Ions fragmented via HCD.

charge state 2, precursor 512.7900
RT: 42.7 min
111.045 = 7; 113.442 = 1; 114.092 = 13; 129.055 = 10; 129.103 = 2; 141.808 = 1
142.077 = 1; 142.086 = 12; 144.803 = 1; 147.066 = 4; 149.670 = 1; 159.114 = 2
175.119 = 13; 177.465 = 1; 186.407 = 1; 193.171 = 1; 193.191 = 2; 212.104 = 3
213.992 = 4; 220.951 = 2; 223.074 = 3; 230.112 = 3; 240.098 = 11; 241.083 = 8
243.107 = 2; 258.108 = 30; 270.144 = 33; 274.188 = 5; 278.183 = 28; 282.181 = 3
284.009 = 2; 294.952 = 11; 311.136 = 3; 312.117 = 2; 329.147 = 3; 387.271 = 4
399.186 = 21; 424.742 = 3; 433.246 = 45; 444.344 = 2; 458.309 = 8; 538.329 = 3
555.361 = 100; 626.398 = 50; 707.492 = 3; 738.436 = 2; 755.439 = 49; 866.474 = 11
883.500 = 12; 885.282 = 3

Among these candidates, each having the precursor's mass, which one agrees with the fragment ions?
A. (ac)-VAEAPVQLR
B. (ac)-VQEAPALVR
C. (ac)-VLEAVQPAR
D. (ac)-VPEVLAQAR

Result: B, (ac)-VQEAPALVR.

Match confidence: almost certain
Identified fragments: {"a1+": 114.092, "b1+": 142.086, "y1+": 175.119, "int(QE-CO)": 230.112, "int(QE-H2O)": 240.098, "int(QE)": 258.108, "b2+": 270.144, "y2+": 274.188, "y5++": 278.183, "int(PAL)": 282.181, "int(QEA-H2O)": 311.136, "int(QEA)": 329.147, "y3+": 387.271, "b3+": 399.186, "y8-H2O++": 433.246, "y4+": 458.309, "y5-NH3+": 538.329, "y5+": 555.361, "y6+": 626.398, "y7+": 755.439, "y8-NH3+": 866.474, "y8+": 883.500}